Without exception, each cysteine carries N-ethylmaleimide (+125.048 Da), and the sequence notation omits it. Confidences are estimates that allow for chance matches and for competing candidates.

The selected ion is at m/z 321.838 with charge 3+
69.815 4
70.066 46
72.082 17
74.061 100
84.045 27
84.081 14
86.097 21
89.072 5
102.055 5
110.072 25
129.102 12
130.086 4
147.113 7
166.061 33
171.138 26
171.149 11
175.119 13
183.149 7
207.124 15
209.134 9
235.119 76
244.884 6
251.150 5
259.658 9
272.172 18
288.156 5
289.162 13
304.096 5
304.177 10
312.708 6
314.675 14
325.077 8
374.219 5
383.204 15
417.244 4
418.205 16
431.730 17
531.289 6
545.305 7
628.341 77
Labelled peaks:
175.119	y1
289.162	y2
418.205	y3
531.289	y4
628.341	y5
314.675	y5++
383.204	y6++
431.730	y7++
288.156	y7+++
74.061	a1
207.124	internal-PH-CO
235.119	internal-PH
70.066	imm. P
84.045	imm. E-H2O
86.097	imm. L/I
102.055	imm. E
110.072	imm. H
Top candidate: TPHPIENR, 99%
Modified residues: none
Theoretical neutral mass: 962.4934 Da
Explained intensity: 68%
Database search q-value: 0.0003
Order not shown by the fragments: none

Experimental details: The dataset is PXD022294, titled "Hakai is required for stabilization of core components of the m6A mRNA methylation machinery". Sampled organism(s): Drosophila melanogaster. Recorded for this sample: strain: S2R+; material: cells; genotype: control knockdown (lacZ dsRNA). The protease used was trypsin. Fragmentation: HCD; instrument: Q Exactive Plus.